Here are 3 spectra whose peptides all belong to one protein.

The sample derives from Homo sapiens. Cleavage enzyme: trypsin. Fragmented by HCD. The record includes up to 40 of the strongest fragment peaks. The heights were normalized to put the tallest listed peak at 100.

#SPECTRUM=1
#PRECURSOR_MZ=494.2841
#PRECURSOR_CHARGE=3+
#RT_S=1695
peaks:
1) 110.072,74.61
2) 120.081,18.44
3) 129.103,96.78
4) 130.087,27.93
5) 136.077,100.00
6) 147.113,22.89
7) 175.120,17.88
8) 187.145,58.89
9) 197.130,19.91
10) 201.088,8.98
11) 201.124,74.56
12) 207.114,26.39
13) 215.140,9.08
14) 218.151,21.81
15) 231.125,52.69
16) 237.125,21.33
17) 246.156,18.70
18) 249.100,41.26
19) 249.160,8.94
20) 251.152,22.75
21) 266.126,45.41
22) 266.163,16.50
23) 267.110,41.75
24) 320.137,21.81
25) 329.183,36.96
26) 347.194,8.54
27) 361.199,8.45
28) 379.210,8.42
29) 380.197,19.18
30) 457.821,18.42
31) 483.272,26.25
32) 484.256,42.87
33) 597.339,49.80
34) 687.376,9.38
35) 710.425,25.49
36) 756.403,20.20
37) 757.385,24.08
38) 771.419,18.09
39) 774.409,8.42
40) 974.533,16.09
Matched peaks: 147.113 y1 +K, 218.151 y2 +A, 347.194 y3 +Q[Deamidated], 484.256 y4 +H, 597.339 y5 +I, 710.425 y6 +L, 974.533 y8 +TY, 266.163 b2 +KH, 771.419 b6, 129.103 y1-H2O, 130.087 y1-NH3, 201.124 y2-NH3, 329.183 y3-H2O, 187.145 int. IT-CO, 197.130 int. IT-H2O, 201.088 int. Q[Deamidated]A, 215.140 int. IT, 251.152 int. IH, 266.126 int. HQ, 267.110 int. HQ[Deamidated], 379.210 int. HQI, 380.197 int. IHQ[Deamidated], 110.072 immonium H, 136.077 immonium Y
Likeliest peptide: KHQITYLIHQ[Deamidated]AK (prob. 99%)

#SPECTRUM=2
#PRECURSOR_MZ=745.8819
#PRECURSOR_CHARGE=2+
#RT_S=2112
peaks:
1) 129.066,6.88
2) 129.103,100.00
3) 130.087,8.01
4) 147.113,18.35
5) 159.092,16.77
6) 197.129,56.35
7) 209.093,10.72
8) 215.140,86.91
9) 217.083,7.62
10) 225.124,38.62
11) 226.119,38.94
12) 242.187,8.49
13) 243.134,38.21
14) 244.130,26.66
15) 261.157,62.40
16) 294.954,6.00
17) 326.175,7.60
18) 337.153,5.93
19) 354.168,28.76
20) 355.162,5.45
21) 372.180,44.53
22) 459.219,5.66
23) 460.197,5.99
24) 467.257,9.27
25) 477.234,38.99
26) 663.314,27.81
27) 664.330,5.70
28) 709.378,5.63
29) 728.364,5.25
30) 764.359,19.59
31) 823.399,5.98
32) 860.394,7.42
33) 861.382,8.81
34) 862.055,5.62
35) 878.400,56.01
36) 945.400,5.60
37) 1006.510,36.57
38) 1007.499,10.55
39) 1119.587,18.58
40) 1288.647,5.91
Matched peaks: 147.113 y1 +K, 261.157 y2 +N, 477.234 y4 +SE, 663.314 y5 +W, 764.359 y6 +T, 878.400 y7 +N, 1006.510 y8 +K, 1119.587 y9 +L, 243.134 b2 +EL, 372.180 b3 +E, 129.103 y1-H2O, 130.087 y1-NH3, 244.130 y2-NH3, 459.219 y4-H2O, 860.394 y7-H2O, 861.382 y7-NH3, 225.124 b2-H2O, 354.168 b3-H2O, 467.257 b4-H2O, 215.140 a2, 217.083 int. SE, 242.187 int. LK, 159.092 immonium W
Likeliest peptide: ELELKNTWSENK (prob. 99%)

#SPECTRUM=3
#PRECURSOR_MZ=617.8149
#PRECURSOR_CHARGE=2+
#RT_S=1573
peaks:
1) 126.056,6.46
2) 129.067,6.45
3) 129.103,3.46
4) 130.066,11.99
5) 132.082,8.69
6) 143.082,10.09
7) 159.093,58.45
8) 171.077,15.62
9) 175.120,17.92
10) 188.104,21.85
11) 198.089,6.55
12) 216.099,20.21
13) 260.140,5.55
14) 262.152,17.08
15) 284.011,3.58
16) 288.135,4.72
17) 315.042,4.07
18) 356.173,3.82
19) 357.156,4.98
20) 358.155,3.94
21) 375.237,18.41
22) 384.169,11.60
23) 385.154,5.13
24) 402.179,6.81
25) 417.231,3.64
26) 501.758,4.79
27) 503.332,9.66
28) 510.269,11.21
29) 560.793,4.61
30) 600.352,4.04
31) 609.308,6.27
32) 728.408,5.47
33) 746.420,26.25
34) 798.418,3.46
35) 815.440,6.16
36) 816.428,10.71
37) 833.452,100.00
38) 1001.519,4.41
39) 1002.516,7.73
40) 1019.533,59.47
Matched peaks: 175.120 y1 +R, 262.152 y2 +S, 375.237 y3 +L, 503.332 y4 +K, 746.420 y6 +EN, 833.452 y7 +S, 417.231 y7 2+, 1019.533 y8 +W, 510.269 y8 2+, 560.793 y9 2+ +T, 216.099 b2 +NT, 402.179 b3 +W, 600.352 y5-NH3, 728.408 y6-H2O, 815.440 y7-H2O, 816.428 y7-NH3, 1001.519 y8-H2O, 501.758 y8-NH3 2+, 198.089 b2-H2O, 384.169 b3-H2O, 385.154 b3-NH3, 188.104 a2, 609.308 prec-NH3 2+, 260.140 int. TW-CO, 288.135 int. TW, 159.093 immonium W
Likeliest peptide: NTWSENKLSR (prob. 99%)

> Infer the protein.
Proline-rich protein PRCC (PRCC, Q92733).

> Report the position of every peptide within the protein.
KHQITYLIHQAK (454-465), ELELKNTWSENK (468-479), NTWSENKLSR (473-482).

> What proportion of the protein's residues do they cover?
27 of 491 amino acid residues (5%).